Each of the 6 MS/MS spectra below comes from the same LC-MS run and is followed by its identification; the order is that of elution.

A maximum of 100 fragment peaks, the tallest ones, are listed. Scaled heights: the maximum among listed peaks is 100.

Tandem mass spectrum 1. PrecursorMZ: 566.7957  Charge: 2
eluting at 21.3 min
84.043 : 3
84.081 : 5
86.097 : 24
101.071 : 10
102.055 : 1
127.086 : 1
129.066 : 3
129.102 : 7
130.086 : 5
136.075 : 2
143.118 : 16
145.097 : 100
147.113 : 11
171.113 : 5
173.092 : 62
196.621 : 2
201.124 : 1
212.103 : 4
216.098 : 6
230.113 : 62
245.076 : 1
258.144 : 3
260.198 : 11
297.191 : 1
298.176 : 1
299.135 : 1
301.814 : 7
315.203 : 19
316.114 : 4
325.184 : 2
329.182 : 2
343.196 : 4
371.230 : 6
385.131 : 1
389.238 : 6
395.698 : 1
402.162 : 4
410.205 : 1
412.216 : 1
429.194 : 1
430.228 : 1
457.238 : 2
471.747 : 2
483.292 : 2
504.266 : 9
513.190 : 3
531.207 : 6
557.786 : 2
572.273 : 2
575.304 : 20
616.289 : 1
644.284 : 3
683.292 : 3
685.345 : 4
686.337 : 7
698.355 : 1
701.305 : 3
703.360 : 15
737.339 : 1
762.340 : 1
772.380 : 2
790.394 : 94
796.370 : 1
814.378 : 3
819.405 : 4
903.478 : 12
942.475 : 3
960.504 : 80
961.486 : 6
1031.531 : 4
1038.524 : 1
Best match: TAGLSQADEIK [99%]
Chemical formula: C47H81N13O19
Cleavages seen: 10 of 10
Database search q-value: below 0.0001
Protein: non-specific serine/threonine protein kinase (SMACR_04753, A0A8S9A6G6)
Fragment matches: 84.043 [immonium E-H2O], 84.081 [immonium K-NH3], 86.097 [immonium L/I], 101.071 [immonium Q], 102.055 [immonium E], 129.066 [internal AG], 129.102 [y1-H2O], 130.086 [y1-NH3], 143.118 [internal GL-CO], 145.097 [a2], 147.113 [y1], 171.113 [internal GL], 173.092 [b2], 201.124 [internal LS], 212.103 [b3-H2O], 216.098 [internal SQ], 230.113 [b3], 245.076 [internal DE], 258.144 [internal GLS], 260.198 [y2], 315.203 [a4], 316.114 [internal ADE], 325.184 [b4-H2O], 329.182 [internal LSQ], 343.196 [b4], 371.230 [y3-H2O], 389.238 [y3], 395.698 [y7 2+], 402.162 [internal SQAD], 412.216 [b5-H2O], 429.194 [internal ADEI], 430.228 [b5], 471.747 [y9-H2O 2+], 504.266 [y4], 557.786 [p-H2O 2+], 575.304 [y5], 685.345 [y6-H2O], 686.337 [y6-NH3], 703.360 [y6], 772.380 [y7-H2O], 790.394 [y7], 903.478 [y8], 960.504 [y9], 1031.531 [y10]

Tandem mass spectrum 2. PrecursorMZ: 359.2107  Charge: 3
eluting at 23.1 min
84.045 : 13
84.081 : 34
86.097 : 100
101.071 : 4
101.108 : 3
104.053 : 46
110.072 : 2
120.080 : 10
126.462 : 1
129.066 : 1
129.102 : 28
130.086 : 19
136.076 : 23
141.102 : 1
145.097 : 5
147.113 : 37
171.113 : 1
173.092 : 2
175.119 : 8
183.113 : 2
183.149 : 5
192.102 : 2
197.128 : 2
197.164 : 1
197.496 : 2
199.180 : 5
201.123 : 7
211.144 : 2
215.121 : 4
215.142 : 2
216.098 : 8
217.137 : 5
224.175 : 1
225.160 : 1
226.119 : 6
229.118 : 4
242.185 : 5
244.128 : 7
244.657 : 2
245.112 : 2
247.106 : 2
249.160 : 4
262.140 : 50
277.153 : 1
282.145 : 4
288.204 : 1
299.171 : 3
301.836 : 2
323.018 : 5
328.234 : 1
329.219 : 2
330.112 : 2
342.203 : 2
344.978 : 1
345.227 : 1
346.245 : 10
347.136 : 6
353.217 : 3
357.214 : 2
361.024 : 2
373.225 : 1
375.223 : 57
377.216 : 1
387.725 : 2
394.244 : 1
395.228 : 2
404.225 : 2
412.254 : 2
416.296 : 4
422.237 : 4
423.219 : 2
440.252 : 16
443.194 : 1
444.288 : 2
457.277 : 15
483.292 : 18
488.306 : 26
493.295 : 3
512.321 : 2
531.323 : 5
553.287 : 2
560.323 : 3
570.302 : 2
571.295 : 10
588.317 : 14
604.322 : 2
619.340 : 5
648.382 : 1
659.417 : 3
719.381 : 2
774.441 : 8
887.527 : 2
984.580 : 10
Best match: KLSQMILDK [99%]
Chemical formula: C47H86N12O14S
Cleavages seen: 7 of 8
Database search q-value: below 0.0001
Protein: PCI domain-containing protein (SMACR_02340, A0A8S8ZYV4)
Fragment matches: 84.045 [immonium Q-NH3], 84.081 [immonium K-NH3], 86.097 [immonium L/I], 101.071 [immonium Q], 101.108 [a1], 104.053 [immonium M], 129.102 [y1-H2O], 130.086 [y1-NH3], 147.113 [y1], 183.113 [internal LS-H2O], 201.123 [internal LS], 216.098 [internal SQ], 224.175 [b2-H2O], 225.160 [b2-NH3], 229.118 [internal LD], 242.185 [b2], 244.128 [y2-H2O], 244.657 [y4 2+], 245.112 [y2-NH3], 262.140 [y2], 329.219 [b3], 342.203 [b6-H2O 2+], 347.136 [internal SQM], 357.214 [y3-H2O], 375.223 [y3], 440.252 [b4-NH3], 457.277 [b4], 488.306 [y4], 560.323 [a5], 570.302 [b5-H2O], 571.295 [b5-NH3], 588.317 [b5]

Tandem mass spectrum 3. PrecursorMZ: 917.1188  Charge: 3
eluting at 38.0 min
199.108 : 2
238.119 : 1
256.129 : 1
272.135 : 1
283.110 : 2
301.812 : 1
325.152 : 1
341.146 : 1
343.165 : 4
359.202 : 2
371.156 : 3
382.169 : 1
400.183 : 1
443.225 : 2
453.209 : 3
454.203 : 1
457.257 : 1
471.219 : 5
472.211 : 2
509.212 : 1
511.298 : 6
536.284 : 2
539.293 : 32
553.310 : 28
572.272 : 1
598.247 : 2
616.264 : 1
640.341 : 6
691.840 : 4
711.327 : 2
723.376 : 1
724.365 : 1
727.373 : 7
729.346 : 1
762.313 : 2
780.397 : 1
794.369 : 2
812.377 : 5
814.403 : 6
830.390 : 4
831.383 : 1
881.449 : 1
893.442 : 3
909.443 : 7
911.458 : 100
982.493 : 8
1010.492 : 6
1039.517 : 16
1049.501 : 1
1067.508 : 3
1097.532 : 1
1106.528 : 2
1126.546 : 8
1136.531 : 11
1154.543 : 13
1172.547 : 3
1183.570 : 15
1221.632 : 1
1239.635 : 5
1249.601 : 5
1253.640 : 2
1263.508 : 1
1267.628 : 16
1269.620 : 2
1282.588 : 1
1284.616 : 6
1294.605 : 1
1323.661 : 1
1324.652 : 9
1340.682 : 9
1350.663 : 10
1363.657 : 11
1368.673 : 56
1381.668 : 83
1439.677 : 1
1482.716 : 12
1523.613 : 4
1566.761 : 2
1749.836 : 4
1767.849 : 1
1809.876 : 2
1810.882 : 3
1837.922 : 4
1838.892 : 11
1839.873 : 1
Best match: DRAPVPSGETGSLTPTGSGAPSSSPPPSR [99%]
Chemical formula: C114H185N35O44
Cleavages seen: 21 of 28
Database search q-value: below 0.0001
Protein: 2-dehydropantoate 2-reductase (SMACR_03469, A0A8S8ZUB4)
Fragment matches: 199.108 [internal TP], 238.119 [internal PTG-H2O], 256.129 [internal PTG], 272.135 [b2], 359.202 [y3], 371.156 [internal PSGE], 400.183 [internal PTGSG], 471.219 [internal PTGSGA], 511.298 [a5], 536.284 [y5-NH3], 539.293 [b5], 553.310 [y5], 640.341 [y6], 723.376 [b7], 724.365 [b15-H2O 2+], 727.373 [y7], 780.397 [b8], 814.403 [y8], 881.449 [a9], 893.442 [y9-H2O], 909.443 [b9], 911.458 [y9], 982.493 [y10], 1010.492 [b10], 1039.517 [y11], 1049.501 [b11-H2O], 1067.508 [b11], 1126.546 [y12], 1136.531 [b12-H2O], 1154.543 [b12], 1183.570 [y13], 1239.635 [a13], 1267.628 [b13], 1284.616 [y14], 1340.682 [a14], 1350.663 [b14-H2O], 1363.657 [y15-H2O], 1368.673 [b14], 1381.668 [y15], 1482.716 [y16], 1566.761 [b16], 1749.836 [b19-H2O], 1767.849 [b19], 1810.882 [a20], 1838.892 [b20]

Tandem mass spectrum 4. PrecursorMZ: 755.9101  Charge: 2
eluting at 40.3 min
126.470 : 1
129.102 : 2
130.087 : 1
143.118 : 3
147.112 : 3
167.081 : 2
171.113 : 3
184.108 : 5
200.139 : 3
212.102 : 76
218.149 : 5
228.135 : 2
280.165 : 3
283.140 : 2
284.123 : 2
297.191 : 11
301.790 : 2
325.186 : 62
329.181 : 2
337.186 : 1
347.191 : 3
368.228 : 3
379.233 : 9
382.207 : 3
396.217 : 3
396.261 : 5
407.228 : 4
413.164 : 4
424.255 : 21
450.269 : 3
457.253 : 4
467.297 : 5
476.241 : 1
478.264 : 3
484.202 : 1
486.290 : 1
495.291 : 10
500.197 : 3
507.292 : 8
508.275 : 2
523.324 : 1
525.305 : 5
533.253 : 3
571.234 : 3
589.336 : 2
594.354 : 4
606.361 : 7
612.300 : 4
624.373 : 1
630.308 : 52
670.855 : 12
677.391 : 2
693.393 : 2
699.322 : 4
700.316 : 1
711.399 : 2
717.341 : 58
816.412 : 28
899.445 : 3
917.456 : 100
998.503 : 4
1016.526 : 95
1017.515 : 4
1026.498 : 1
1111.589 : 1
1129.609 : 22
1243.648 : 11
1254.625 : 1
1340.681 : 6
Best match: VAPNIVTVSPGEEAK [99%]
Chemical formula: C66H111N17O23
Cleavages seen: 12 of 14
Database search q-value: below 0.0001
Protein: EDC4-like protein pdc1 beta-propeller domain-containing protein (SMACR_04128, A0A8S8ZG54)
Fragment matches: 129.102 [y1-H2O], 130.087 [y1-NH3], 143.118 [a2], 147.112 [y1], 171.113 [b2], 184.108 [internal PN-CO], 200.139 [y2-H2O], 212.102 [internal PN], 218.149 [y2], 228.135 [internal NI], 283.140 [internal APN], 284.123 [internal PGE], 325.186 [internal PNI], 329.181 [y3-H2O], 347.191 [y3], 382.207 [b4], 413.164 [internal PGEE], 424.255 [internal PNIV], 467.297 [a5], 478.264 [b5-NH3], 484.202 [internal PGEEA], 495.291 [b5], 525.305 [internal PNIVT], 533.253 [y5], 594.354 [b6], 612.300 [y6-H2O], 624.373 [internal PNIVTV], 630.308 [y6], 670.855 [y13 2+], 677.391 [b7-H2O], 699.322 [y7-H2O], 700.316 [y7-NH3], 717.341 [y7], 816.412 [y8], 899.445 [y9-H2O], 917.456 [y9], 998.503 [y10-H2O], 1016.526 [y10], 1111.589 [y11-H2O], 1129.609 [y11], 1243.648 [y12]

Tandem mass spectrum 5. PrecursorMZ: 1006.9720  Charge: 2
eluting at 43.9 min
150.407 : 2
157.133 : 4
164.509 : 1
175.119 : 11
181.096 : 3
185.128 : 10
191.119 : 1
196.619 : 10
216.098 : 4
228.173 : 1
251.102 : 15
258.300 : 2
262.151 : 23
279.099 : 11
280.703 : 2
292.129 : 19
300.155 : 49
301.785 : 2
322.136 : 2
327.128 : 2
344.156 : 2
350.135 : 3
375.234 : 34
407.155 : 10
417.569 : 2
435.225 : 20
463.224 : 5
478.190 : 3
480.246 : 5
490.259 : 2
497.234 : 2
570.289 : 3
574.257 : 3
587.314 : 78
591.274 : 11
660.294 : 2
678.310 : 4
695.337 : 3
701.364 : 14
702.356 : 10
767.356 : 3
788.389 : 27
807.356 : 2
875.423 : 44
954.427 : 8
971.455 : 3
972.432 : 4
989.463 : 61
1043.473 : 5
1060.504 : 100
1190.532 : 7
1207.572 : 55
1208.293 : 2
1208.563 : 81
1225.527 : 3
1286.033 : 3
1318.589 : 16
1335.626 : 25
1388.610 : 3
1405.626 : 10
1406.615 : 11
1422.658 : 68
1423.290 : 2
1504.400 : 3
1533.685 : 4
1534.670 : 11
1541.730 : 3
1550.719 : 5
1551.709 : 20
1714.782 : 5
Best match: LADYQSQFANSSNPDLSR [99%]
Chemical formula: C85H129N25O32
Cleavages seen: 16 of 17
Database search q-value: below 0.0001
Protein: Chromo domain-containing protein (SMACR_06639, A0A8S8ZQ21)
Fragment matches: 157.133 [a2], 175.119 [y1], 185.128 [b2], 216.098 [internal QS], 251.102 [internal DY-CO], 262.151 [y2], 279.099 [internal DY], 292.129 [internal YQ], 300.155 [b3], 327.128 [internal NPD], 344.156 [internal QSQ], 350.135 [internal ADY], 375.234 [y3], 407.155 [internal DYQ], 435.225 [a4], 463.224 [b4], 478.190 [internal ADYQ], 490.259 [y4], 570.289 [y5-NH3], 574.257 [b5-NH3], 587.314 [y5], 591.274 [b5], 660.294 [b6-H2O], 678.310 [b6], 701.364 [y6], 767.356 [y14-NH3 2+], 788.389 [y7], 875.423 [y8], 971.455 [y9-H2O], 972.432 [y9-NH3], 989.463 [y9], 1043.473 [y10-NH3], 1060.504 [y10], 1190.532 [y11-NH3], 1207.572 [y11], 1318.589 [y12-NH3], 1335.626 [y12], 1405.626 [y13-NH3], 1422.658 [y13], 1533.685 [y14-NH3], 1550.719 [y14]

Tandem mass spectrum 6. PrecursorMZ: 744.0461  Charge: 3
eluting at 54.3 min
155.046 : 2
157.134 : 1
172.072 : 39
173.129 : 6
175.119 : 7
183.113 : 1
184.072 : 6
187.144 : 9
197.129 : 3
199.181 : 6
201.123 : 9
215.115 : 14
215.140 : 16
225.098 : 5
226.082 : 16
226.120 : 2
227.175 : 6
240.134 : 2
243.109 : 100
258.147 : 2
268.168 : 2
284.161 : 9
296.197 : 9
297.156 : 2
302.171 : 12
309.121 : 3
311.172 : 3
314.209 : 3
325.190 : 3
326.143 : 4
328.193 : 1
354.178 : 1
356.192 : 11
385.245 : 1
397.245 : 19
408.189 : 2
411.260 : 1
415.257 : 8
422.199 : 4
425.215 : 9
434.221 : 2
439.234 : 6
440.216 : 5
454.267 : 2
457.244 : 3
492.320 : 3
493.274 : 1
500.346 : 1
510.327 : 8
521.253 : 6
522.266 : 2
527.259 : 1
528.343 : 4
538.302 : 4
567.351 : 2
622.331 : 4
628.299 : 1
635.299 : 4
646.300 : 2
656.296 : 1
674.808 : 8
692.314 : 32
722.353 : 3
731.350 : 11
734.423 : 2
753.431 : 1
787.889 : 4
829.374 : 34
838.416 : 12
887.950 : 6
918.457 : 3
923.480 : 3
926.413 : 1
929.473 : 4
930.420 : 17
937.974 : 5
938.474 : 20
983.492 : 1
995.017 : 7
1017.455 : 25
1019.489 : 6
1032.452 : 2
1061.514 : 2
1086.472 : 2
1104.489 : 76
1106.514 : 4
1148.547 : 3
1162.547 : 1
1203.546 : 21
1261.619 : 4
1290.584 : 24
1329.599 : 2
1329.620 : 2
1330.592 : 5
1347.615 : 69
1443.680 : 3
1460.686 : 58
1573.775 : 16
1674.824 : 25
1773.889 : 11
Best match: NGAITVTLLGSVSSTHGNSMGAR [99%]
Chemical formula: C91H156N30O33S
Cleavages seen: 19 of 22
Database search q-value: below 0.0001
Protein: WSC domain-containing protein (SMACR_04850, A0A8S8ZXU5)
Fragment matches: 155.046 [b2-NH3], 172.072 [b2], 173.129 [internal TV-CO], 175.119 [y1], 183.113 [internal TV-H2O], 187.144 [internal IT-CO], 197.129 [internal IT-H2O], 199.181 [internal LL-CO], 201.123 [internal TV], 215.115 [a3], 215.140 [internal IT], 225.098 [b3-H2O], 226.082 [b3-NH3], 227.175 [internal LL], 240.134 [internal LGS-H2O], 243.109 [b3], 258.147 [internal LGS], 284.161 [internal TVT-H2O], 296.197 [internal ITV-H2O], 302.171 [internal TVT], 314.209 [internal ITV], 326.143 [internal STH], 356.192 [b4], 385.245 [internal AITV], 415.257 [internal ITVT], 434.221 [y4], 439.234 [b5-H2O], 440.216 [b5-NH3], 457.244 [b5], 521.253 [y5], 538.302 [b6-H2O], 635.299 [y6], 692.314 [y7], 829.374 [y8], 930.420 [y9], 937.974 [y19 2+], 1017.455 [y10], 1086.472 [y11-H2O], 1104.489 [y11], 1203.546 [y12], 1290.584 [y13], 1329.599 [y14-H2O], 1330.592 [y14-NH3], 1347.615 [y14], 1443.680 [y15-NH3], 1460.686 [y15], 1573.775 [y16], 1674.824 [y17], 1773.889 [y18]

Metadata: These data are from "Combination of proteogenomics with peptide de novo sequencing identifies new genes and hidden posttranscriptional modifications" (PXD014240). The analysed material came from Sordaria macrospora. Experimental condition: strain: R19027 (wild type); genotype: wild type; genome: PRJNA391581; material: mycelium; time: 7 days; medium: BMM liquid medium; method: trypsin digestion, pH 8. The proteins were cleaved with trypsin.